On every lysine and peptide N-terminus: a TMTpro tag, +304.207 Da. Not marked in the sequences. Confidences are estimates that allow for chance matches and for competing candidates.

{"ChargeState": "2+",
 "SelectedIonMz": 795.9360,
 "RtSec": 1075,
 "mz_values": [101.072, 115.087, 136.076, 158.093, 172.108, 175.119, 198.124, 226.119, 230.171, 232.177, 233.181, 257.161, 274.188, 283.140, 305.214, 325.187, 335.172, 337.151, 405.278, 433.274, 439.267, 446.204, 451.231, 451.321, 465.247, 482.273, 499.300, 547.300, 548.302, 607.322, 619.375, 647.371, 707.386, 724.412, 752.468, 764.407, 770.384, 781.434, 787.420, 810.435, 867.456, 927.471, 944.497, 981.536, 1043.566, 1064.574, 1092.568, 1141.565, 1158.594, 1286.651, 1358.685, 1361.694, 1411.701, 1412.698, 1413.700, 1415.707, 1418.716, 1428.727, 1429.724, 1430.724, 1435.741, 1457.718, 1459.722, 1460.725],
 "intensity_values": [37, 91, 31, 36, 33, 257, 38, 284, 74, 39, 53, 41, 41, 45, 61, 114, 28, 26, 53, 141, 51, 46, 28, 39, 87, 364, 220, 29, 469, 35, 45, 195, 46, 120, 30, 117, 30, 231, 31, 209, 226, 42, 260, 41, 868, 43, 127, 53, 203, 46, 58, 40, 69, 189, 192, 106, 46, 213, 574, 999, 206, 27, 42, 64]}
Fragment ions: imm. Q 101.072, imm. Y 136.076, y1-NH3 158.093, y1 175.119, internal PQ-CO 198.124, internal PQ 226.119, y2-NH3 257.161, y2 274.188, internal GPQ 283.140, whole tag 305.214, internal PQV 325.187, a1 405.278, b1 433.274, internal YGPQ 446.204, internal PQPQ 451.231, y4-NH3 482.273, y4 499.300, b2 548.302, a3 619.375, b3 647.371, y6-NH3 707.386, y6 724.412, y7-NH3 764.407, y7 781.434, p-NH3^2 787.420, b4 810.435, b5 867.456, y8-NH3 927.471, y8 944.497, y9 1043.566, a7 1064.574, b7 1092.568, y10-NH3 1141.565, y10 1158.594
Proposed sequence: QDVYGPQPQVR [very strong, 99%]
Modifications: only the fixed ones | Calculated monoisotopic mass: 1589.8486 Da | Precursor mass error: +5.5 ppm | Order not fixed by the main ion series: P6-Q7, P8-Q9

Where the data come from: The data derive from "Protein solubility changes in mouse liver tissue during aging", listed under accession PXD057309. The sample was obtained from Mus musculus. Experimental condition: run type: fraction series; material: liver; fraction: 22. Digestion was done with trypsin. Which instrument and fragmentation? Orbitrap Exploris 480 and HCD.